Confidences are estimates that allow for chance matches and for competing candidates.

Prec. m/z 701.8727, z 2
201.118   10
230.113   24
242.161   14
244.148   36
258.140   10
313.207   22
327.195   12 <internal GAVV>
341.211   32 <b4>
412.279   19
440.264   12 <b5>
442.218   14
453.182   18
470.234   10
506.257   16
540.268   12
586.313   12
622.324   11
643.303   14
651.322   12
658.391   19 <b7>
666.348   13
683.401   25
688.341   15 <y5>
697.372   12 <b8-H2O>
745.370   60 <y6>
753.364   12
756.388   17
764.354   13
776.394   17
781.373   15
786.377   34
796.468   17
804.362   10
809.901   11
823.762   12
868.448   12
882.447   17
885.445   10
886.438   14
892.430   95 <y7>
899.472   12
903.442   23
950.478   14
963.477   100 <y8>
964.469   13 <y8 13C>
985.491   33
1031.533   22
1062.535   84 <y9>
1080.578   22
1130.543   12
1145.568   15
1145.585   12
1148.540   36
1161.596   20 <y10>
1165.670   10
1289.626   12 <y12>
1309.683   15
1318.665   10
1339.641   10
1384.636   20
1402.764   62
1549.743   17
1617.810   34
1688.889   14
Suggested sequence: LGAVVAFGNNVWR - 0.90
Elemental formula: C65H99N19O16; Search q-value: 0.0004; Order not fixed by the main ion series: G2-A3, N9-R13

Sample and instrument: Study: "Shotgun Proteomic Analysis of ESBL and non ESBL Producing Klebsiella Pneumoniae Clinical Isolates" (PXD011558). Organism: Klebsiella pneumoniae subsp. pneumoniae KP5-1. Proteins were subjected to digestion with trypsin. The instrument used was TripleTOF 5600.